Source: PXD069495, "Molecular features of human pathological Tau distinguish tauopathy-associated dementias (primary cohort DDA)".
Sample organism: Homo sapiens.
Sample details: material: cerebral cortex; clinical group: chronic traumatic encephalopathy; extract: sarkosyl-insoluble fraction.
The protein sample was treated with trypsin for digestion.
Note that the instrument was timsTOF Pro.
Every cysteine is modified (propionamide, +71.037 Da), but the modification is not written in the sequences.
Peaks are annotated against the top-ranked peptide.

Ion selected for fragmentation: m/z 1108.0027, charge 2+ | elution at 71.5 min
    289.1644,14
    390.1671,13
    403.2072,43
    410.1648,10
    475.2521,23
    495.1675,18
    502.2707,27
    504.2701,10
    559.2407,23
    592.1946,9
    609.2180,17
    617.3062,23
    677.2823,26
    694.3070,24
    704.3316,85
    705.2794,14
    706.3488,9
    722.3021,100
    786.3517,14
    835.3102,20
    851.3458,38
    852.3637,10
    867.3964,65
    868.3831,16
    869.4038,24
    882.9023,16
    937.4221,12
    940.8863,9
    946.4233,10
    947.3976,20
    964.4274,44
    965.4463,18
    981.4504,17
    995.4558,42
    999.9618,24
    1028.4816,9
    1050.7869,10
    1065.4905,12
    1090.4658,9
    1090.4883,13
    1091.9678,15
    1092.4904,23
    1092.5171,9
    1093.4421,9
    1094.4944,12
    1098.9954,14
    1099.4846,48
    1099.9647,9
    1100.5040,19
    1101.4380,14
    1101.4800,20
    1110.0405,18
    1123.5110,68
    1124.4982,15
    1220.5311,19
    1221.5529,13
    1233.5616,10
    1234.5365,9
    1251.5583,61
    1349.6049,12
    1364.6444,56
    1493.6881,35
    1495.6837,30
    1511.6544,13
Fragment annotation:
ion	m/z
y2 +NR	289.1644
y3 +N	403.2072
y4 +V	502.2707
y5 +D	617.3062
y6 +S	704.3316
y7 +Y	867.3964
y8 +Q	995.4558
y9 +Q	1123.5110
y10 +Q	1251.5583
y11 +I	1364.6444
y12 +E	1493.6881
y16^2	999.9618
b4	495.1675
b5 +N	609.2180
b6 +I	722.3021
b7 +E	851.3458
b8 +I	964.4274
b9 +Q	1092.4904
b10 +Q	1220.5311
b12 +QY	1511.6544
y10-H2O	1233.5616
y10-NH3	1234.5365
b5-NH3	592.1946
b6-NH3	705.2794
b8-H2O	946.4233
b8-NH3	947.3976
a6	694.3070
precursor-H2O^2	1098.9954
precursor-NH3^2	1099.4846
Sequence: TDYDNIEIQQQYSDVNNR - confident
Modifications: none; Matched intensity: 65%; Backbone bonds with an ion: 14 of 17; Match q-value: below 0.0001; Protein: Spectrin beta chain, non-erythrocytic 1 (SPTBN1, Q01082); Location: 7-24; Neutral mass: 2213.991 Da; Residues the ladder does not order: T1-D2, Y3-D4, N17-R18